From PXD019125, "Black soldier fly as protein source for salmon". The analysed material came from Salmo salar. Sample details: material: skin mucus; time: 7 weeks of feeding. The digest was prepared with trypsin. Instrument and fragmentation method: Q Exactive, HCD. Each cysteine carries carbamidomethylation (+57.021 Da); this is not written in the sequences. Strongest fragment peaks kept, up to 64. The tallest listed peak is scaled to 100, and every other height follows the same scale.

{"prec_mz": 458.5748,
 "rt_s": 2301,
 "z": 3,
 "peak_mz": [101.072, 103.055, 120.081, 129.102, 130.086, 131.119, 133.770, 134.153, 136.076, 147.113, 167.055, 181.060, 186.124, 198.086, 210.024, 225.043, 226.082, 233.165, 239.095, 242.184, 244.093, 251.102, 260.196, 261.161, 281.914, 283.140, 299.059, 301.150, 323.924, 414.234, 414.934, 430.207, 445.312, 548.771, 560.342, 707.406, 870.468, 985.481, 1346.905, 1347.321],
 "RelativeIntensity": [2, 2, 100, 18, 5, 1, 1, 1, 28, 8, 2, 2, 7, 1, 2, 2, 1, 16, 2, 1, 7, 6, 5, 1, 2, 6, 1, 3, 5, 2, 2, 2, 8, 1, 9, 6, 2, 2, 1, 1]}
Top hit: FLQDYFDGKLK - 99%
Calculated monoisotopic mass: 1372.7027 Da
Observed mass: 1372.703 Da
Assigned peaks: imm Q = 101.072; imm F = 120.081; y(1)-H2O = 129.102; y(1)-NH3 = 130.086; imm Y = 136.076; y(1) = 147.113; int GK = 186.124; a(2) = 233.165; y(2)-H2O = 242.184; int QD = 244.093; y(2) = 260.196; b(2) = 261.161; int DGK = 301.150; int DGKL = 414.234; y(4) = 445.312; y(9)-NH3^2 = 548.771; y(5) = 560.342; y(6) = 707.406; y(7) = 870.468; y(8) = 985.481